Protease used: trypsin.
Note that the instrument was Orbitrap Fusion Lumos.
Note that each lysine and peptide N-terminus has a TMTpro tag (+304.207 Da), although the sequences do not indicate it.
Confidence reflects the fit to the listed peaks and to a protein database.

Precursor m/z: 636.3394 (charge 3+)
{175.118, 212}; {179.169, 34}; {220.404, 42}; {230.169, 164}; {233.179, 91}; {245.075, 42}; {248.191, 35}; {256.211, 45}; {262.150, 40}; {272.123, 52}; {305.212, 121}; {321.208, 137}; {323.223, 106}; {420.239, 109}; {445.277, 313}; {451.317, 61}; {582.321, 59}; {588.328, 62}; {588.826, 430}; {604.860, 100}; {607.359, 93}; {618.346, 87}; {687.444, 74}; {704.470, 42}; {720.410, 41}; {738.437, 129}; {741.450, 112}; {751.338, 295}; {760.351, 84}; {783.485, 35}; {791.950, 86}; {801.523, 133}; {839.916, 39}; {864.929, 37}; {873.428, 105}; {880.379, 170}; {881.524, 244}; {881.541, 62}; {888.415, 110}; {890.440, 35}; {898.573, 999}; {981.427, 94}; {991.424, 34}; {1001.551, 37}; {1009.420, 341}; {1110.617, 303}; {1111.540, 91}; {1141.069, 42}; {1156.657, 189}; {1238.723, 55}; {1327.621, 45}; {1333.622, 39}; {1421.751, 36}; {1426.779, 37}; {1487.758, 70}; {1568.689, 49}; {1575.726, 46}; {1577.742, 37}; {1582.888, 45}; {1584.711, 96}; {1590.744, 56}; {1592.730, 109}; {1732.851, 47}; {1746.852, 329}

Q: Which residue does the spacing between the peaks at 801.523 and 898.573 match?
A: The match is proline (P): gap 97.050, residue mass 97.053.

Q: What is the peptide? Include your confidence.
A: DSEDEEPPPKR
How sure: 99%
Next best: none found

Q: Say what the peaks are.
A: 175.12 -> y1 | 305.21 -> tag ion | 420.24 -> b1 | 687.44 -> y3-NH3 | 704.47 -> y3 | 751.34 -> b4 | 801.52 -> y4 | 880.38 -> b5 | 881.54 -> y5-NH3 | 898.57 -> y5 | 981.43 -> a6 | 1009.42 -> b6 | 1156.66 -> y7 | 1487.76 -> y10